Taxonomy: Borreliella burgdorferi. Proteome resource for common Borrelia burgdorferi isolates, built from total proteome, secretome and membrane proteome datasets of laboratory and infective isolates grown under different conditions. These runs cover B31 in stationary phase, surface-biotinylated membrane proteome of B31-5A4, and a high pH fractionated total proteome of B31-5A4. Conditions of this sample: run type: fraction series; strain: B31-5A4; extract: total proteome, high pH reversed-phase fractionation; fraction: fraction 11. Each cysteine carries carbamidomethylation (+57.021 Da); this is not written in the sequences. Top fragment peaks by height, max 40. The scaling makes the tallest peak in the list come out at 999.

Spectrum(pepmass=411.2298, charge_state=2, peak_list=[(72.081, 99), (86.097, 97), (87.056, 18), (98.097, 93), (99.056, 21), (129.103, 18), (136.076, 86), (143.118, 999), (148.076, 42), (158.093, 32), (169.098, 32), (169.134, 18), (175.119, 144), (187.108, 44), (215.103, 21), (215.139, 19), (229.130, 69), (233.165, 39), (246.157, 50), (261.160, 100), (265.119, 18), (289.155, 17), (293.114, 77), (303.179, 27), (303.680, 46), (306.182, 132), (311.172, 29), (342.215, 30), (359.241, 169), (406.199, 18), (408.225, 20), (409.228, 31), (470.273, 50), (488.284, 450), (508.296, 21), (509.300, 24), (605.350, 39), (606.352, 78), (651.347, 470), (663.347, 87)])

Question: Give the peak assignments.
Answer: 175.119 -> y_1 +R; 246.157 -> y_2 +A; 359.241 -> y_3 +L; 293.114 -> b_2 +(+42.01)-SY; 406.199 -> b_3 +L; 158.093 -> y_1-NH3; 229.130 -> y_2-NH3; 342.215 -> y_3-NH3; 265.119 -> a_2; 86.097 -> L/I immonium; 136.076 -> Y immonium

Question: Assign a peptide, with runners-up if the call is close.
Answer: (+42.01)-SYLGLAR
Posterior probability: 0.99

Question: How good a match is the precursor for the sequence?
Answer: The theoretical m/z is 411.2294, which gives an error of +0.9 ppm.